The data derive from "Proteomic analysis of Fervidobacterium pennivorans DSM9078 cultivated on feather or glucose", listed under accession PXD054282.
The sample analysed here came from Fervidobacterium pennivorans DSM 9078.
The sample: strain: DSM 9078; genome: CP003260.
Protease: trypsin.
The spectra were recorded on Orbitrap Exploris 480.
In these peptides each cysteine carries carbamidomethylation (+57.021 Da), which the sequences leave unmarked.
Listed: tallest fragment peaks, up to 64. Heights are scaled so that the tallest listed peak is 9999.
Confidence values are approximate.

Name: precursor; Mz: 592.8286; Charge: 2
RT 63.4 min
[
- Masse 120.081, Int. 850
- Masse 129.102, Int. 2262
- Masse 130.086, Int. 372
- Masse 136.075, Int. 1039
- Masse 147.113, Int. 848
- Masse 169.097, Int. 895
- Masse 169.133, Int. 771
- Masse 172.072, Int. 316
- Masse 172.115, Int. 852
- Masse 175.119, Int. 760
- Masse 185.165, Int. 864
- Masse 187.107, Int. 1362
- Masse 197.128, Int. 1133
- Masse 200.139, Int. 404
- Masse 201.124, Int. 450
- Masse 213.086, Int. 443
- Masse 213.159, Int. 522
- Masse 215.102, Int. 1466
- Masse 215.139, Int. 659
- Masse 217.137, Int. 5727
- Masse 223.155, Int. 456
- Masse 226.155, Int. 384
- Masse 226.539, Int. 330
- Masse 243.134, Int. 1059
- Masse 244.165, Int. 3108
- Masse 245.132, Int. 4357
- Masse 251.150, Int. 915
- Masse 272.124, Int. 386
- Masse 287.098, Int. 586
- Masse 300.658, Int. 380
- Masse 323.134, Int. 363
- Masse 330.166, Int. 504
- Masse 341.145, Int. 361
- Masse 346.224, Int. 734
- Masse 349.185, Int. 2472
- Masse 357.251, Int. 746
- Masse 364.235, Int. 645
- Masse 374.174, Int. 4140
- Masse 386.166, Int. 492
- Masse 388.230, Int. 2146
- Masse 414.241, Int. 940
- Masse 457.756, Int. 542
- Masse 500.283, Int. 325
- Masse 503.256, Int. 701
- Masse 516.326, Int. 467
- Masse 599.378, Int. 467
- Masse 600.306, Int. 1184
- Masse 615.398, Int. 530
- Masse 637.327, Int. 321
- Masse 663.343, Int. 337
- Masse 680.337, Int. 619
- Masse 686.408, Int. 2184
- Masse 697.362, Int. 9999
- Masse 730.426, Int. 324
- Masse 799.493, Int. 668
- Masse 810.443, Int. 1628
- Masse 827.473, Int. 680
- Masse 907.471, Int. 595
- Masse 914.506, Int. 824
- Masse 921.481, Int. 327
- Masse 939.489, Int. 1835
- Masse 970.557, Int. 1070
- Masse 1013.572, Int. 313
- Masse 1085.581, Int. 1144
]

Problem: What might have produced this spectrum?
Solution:
1. VDGNISLELPK | 99%

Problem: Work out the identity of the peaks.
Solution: 147.113 (y1) | 244.165 (y2) | 357.251 (y3) | 599.378 (y5) | 686.408 (y6) | 799.493 (y7) | 970.557 (y9) | 1085.581 (y10) | 215.102 (b2) | 272.124 (b3) | 386.166 (b4) | 129.102 (y1-H2O) | 130.086 (y1-NH3) | 226.155 (y2-H2O) | 187.107 (a2)

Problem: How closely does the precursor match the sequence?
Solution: The mass error is -1.9 ppm, as the calculated m/z is 592.8297.

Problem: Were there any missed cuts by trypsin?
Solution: It has none.